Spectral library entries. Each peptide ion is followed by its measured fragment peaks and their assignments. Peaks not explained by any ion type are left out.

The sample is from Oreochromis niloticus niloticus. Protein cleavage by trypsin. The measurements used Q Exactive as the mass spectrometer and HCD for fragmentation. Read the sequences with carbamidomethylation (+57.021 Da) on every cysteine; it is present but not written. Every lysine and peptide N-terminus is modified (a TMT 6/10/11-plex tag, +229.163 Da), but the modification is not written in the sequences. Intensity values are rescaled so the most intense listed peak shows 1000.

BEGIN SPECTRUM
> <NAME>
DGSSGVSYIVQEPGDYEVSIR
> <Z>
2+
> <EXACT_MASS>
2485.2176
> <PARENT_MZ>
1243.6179
|m/z|height|assignment|
|---|---|---|
|136.076|129|Imm-Y|
|158.093|46|y_1-17|
|175.119|688|y_1|
|230.171|427|tag ion|
|270.109|147|int PGD|
|288.204|55|y_2|
|345.198|549|b_1|
|374.225|62|a_2|
|375.236|179|y_3|
|402.220|164|b_2|
|461.258|61|a_3|
|474.305|262|y_4|
|489.252|266|b_3|
|548.291|54|a_4|
|562.216|145|int PGDYE|
|576.285|216|b_4|
|603.346|106|y_5|
|633.305|364|b_5|
|661.287|60|int PGDYEV|
|704.380|296|a_6|
|732.374|478|b_6|
|766.411|992|y_6|
|801.399|185|b_7-18|
|819.406|456|b_7|
|954.474|203|a_8|
|964.460|176|b_8-18|
|982.470|596|b_8|
|1018.489|54|y_9-17|
|1035.512|1000|y_9|
|1067.556|43|a_9|
|1095.551|579|b_9|
|1164.557|248|y_10|
|1194.620|402|b_10|
|1234.609|130|precursor-18^2+|
|1235.113|277|precursor-17^2+|
|1275.587|55|y_11-17|
|1292.614|167|y_11|
|1322.677|249|b_11|
|1391.683|309|y_12|
|1451.722|413|b_12|
|1504.763|180|y_13|
|1667.833|57|y_14|
|1720.813|121|b_15|
|1754.851|193|y_15|
|2142.041|45|y_20|
END SPECTRUM
Confidence: very strong, 99%

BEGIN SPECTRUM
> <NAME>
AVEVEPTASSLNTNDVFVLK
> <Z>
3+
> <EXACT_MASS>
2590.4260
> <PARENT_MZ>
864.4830
|m/z|height|assignment|
|---|---|---|
|102.055|90|Imm-E|
|120.081|244|Imm-F|
|171.113|103|int PT-28|
|173.128|41|int SL-28|
|181.097|234|int PT-18|
|198.087|40|int NT-18|
|199.108|88|int PT|
|201.123|42|int SL|
|216.097|166|int NT|
|228.134|44|int LN|
|230.077|41|int ND|
|230.170|439|tag ion|
|252.134|113|int PTA-18|
|270.145|48|int PTA|
|301.207|113|b_1|
|313.114|46|int TND-18|
|329.145|49|int NDV|
|331.124|79|int TND|
|376.275|715|y_1|
|400.275|112|b_2|
|445.168|73|int NTND|
|489.359|688|y_2|
|529.318|324|b_3|
|588.428|348|y_3|
|628.387|315|b_4|
|729.434|88|a_5|
|735.496|538|y_4|
|757.429|1000|b_5|
|834.564|151|y_5|
|937.518|51|b_7-18|
|949.590|81|y_6|
|955.530|106|b_7|
|1026.565|116|b_8|
|1063.631|88|y_7|
|1113.598|85|b_9|
|1182.619|99|b_10-18|
|1200.629|65|b_10|
|1261.700|42|y_9-17|
|1278.729|73|y_9|
|1295.694|40|b_11-18|
|1313.721|55|b_11|
END SPECTRUM
Confidence: very strong, 99%

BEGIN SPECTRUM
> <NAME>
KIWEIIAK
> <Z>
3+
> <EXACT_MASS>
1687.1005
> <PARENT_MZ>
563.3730
|m/z|height|assignment|
|---|---|---|
|102.055|57|Imm-E|
|159.091|255|Imm-W|
|230.170|1000|tag ion|
|294.217|165|b_1^2+|
|350.759|162|b_2^2+|
|376.275|631|y_1|
|443.799|162|b_3^2+|
|447.313|478|y_2|
|508.320|641|b_4^2+|
|560.397|288|y_3|
|587.427|82|b_1|
|621.406|99|b_6^2+|
|656.926|54|b_7^2+|
|673.479|137|y_4|
|802.522|82|y_5|
|988.601|72|y_6|
|1015.633|73|b_4|
END SPECTRUM
Confidence: very strong, 99%

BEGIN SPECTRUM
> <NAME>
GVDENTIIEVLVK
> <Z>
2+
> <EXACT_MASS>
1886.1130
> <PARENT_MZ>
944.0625
|m/z|height|assignment|
|---|---|---|
|102.055|52|Imm-E|
|230.170|1000|tag ion|
|287.191|145|b_1|
|358.264|100|a_2|
|376.275|645|y_1|
|386.260|160|b_2|
|475.344|257|y_2|
|501.287|422|b_3|
|588.428|249|y_3|
|630.329|122|b_4|
|687.494|117|y_4|
|744.371|126|b_5|
|816.538|125|y_5|
|817.425|53|a_6|
|827.408|61|b_6-18|
|845.419|254|b_6|
|929.622|84|y_6|
|935.061|97|precursor-18^2+|
|935.554|122|precursor-17^2+|
|940.491|45|b_7-18|
|958.502|199|b_7|
|1042.701|43|y_7|
|1071.585|116|b_8|
|1200.632|185|b_9|
|1257.786|43|y_9|
|1299.693|143|b_10|
|1386.837|69|y_10|
|1412.786|103|b_11|
|1501.860|40|y_11|
|1511.838|63|b_12|
END SPECTRUM
Confidence: very strong, 99%